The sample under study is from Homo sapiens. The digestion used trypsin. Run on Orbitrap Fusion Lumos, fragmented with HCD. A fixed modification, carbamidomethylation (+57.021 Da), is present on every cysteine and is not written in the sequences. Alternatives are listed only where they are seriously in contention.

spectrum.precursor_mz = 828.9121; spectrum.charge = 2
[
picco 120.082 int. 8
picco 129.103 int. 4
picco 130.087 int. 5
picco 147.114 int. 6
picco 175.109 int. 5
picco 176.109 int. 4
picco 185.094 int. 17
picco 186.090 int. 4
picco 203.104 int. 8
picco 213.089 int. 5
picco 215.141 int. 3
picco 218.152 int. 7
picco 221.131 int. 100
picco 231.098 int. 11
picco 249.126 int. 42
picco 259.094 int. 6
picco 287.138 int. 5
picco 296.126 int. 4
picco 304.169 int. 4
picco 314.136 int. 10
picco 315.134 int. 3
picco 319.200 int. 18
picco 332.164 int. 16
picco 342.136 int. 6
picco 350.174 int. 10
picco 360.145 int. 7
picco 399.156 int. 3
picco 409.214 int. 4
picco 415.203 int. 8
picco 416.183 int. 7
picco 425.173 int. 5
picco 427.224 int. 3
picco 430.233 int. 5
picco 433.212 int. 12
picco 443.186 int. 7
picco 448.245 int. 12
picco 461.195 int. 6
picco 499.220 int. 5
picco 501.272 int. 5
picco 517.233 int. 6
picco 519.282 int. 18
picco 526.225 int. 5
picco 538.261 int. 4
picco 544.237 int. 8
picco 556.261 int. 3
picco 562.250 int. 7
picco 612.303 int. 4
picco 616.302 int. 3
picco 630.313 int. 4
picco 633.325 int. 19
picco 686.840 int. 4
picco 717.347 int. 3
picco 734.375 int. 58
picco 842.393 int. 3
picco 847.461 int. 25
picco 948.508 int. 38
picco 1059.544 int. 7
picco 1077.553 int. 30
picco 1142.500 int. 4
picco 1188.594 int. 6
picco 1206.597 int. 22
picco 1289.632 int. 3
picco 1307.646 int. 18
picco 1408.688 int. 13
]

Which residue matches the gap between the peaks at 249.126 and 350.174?
The separation is 101.048, consistent with threonine (T) at residue mass 101.048.

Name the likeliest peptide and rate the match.
TFTTQ(+0.98)ETITNAETAK
Confidence in the match: 99%

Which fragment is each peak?
147.114 → y1
218.152 → y2
319.200 → y3
448.245 → y4
519.282 → y5
633.325 → y6
734.375 → y7
847.461 → y8
948.508 → y9
1077.553 → y10
1206.597 → y11
1307.646 → y12
1408.688 → y13
249.126 → b2
350.174 → b3
129.103 → y1-H2O
130.087 → y1-NH3
430.233 → y4-H2O
501.272 → y5-H2O
616.302 → y6-NH3
717.347 → y7-NH3
1059.544 → y10-H2O
1188.594 → y11-H2O
1289.632 → y12-H2O
332.164 → b3-H2O
433.212 → b4-H2O
562.250 → b5-H2O
221.131 → a2
175.109 → internal TT-CO
185.094 → internal TT-H2O
186.090 → internal NA
203.104 → internal TT
213.089 → internal TQ(+0.98)-H2O
215.141 → internal TI
231.098 → internal TQ(+0.98)
259.094 → internal Q(+0.98)E
287.138 → internal TNA
315.134 → internal NAE
342.136 → internal TQ(+0.98)E-H2O
360.145 → internal TQ(+0.98)E
416.183 → internal TNAE
461.195 → internal TTQ(+0.98)E
120.082 → imm F